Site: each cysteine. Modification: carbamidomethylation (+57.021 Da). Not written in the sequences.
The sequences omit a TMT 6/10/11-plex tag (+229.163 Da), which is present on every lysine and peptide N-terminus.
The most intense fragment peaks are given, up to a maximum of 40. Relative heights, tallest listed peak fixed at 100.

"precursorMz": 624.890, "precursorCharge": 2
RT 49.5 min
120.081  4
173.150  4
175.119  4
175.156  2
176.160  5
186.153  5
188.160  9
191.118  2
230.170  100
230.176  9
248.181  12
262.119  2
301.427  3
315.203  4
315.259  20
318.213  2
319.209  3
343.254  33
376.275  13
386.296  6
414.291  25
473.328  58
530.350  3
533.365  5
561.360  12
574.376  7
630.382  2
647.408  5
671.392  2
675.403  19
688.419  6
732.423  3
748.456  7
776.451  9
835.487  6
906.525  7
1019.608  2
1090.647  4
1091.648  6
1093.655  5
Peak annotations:
y1 +K	376.28
y2 +P	473.33
y3 +T	574.38
y4 +N	688.42
y5 +F	835.49
y6 +A	906.53
b1 +L	343.25
b2 +A	414.29
b3 +F	561.36
b4 +N	675.40
b5 +T	776.45
y4-NH3	671.39
a1	315.26
a2	386.30
a3	533.37
a4	647.41
a5	748.46
internal-FN	262.12
imm F	120.08
cleaved tag	230.17
Possible sequences:
#1 LAFNTPK (99%)
PTMs: only the fixed ones
Share of listed intensity explained: 79%
Bonds covered: 6 of 6
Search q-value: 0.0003
Taxon: Mus musculus

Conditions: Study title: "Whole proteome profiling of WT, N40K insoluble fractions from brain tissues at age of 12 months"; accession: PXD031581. Source organism: Mus musculus. Hippocampus extracted with RIPA; insoluble pellet in 8 M urea/2% SDS, in-gel digestion, TMT labeling, basic pH RP-HPLC into 80 fractions, 2.5 h C18 nanoLC gradient, Q Exactive HF data-dependent MS/MS. The peptides come from proteins digested with trypsin. Spectra were acquired by HCD fragmentation; the instrument was Q Exactive HF.